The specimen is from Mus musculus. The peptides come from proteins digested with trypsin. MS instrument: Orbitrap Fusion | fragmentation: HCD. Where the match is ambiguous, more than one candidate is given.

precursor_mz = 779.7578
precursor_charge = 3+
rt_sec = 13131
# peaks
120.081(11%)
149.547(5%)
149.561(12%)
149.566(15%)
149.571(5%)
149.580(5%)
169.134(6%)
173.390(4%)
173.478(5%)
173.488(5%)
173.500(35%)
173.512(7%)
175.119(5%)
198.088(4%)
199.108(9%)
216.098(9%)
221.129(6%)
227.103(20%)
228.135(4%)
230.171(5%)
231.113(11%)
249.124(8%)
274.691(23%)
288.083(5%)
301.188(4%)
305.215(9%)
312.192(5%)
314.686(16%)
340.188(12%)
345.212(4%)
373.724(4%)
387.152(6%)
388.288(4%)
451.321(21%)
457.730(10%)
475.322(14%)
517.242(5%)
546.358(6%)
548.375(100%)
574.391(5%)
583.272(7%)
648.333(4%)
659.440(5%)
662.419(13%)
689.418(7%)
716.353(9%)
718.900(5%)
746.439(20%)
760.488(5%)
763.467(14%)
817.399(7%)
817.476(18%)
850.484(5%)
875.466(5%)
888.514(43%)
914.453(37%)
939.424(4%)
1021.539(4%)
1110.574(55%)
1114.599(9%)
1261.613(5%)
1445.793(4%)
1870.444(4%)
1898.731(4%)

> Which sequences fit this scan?
(tmtpro)-GIVN(deam)GAAPELPVPTGGPMAGAR (prob. 0.99)

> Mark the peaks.
175.12 y1 | 716.35 y8 | 817.40 y9 | 914.45 y10 | 457.73 y10++ | 1110.57 y12 | 475.32 b2 | 574.39 b3 | 689.42 b4 | 746.44 b5 | 817.48 b6 | 888.51 b7 | 1114.60 b9 | 198.09 internal-TGG-H2O | 216.10 internal-TGG | 340.19 internal-PEL | 305.22 tag ion

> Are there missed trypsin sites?
None were missed.

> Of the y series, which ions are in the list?
y1, y8, y9, y10 and y12.